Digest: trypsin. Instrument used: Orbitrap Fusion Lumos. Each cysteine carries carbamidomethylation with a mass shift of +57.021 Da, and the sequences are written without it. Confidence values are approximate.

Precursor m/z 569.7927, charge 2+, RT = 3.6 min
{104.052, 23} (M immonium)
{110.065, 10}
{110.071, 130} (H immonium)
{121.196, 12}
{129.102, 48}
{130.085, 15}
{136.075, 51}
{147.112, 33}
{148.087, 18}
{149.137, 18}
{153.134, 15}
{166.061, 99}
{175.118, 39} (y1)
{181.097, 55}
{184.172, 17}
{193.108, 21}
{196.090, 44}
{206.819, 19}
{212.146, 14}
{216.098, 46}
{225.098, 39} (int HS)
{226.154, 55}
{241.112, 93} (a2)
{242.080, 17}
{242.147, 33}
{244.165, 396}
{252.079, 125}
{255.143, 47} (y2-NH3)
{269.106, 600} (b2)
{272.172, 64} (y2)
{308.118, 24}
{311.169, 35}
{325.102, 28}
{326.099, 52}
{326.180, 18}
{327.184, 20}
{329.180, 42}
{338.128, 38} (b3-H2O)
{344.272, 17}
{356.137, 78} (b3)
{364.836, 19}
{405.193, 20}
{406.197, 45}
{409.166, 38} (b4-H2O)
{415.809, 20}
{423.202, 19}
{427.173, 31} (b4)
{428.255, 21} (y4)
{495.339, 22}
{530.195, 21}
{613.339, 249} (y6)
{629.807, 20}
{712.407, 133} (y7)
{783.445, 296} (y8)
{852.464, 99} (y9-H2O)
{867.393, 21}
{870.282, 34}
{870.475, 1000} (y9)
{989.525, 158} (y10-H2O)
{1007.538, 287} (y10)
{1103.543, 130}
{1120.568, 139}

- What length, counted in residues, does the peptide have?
  The peptide has 11 residues.

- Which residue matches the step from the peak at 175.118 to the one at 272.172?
  Gap of 97.054 observed, consistent with residue mass 97.053 for proline (P).

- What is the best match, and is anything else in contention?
  - MHSAVGQGVPR (99%)